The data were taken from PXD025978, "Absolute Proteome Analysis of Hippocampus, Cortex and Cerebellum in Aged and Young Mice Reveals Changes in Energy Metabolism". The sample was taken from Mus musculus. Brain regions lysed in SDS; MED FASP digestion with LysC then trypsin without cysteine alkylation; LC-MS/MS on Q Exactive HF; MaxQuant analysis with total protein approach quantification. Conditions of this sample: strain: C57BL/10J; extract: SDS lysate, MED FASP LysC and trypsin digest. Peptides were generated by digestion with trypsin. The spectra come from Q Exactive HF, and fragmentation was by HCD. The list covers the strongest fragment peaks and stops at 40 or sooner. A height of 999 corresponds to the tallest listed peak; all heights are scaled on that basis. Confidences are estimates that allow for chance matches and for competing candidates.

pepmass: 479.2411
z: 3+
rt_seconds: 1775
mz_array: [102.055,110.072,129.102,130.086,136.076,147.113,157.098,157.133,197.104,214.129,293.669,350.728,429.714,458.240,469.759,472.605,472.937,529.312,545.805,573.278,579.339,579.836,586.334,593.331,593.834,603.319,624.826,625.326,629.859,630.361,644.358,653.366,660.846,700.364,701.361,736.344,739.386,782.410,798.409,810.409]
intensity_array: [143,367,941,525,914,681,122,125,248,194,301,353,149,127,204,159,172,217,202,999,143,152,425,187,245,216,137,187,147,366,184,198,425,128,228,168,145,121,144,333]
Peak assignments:
  147.113 y1 +K
  529.312 y4 +PRE
  586.334 y5 +G
  293.669 y5 2+
  700.364 y6 +N
  214.129 b2 +GR
  573.278 b5 +PFD
  736.344 b6 +Y
  129.102 y1-H2O
  130.086 y1-NH3
  197.104 b2-NH3
  102.055 E immonium
  136.076 Y immonium
Leading candidate: GRPFDYNGPREK (prob. 99%)
PTMs: none
Molecular formula: C63H94N20O19
Monoisotopic mass: 1434.7004 Da
Cleavages seen: 6 of 11
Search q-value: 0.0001
Protein match: Protein disulfide-isomerase A4 (Pdia4, P08003)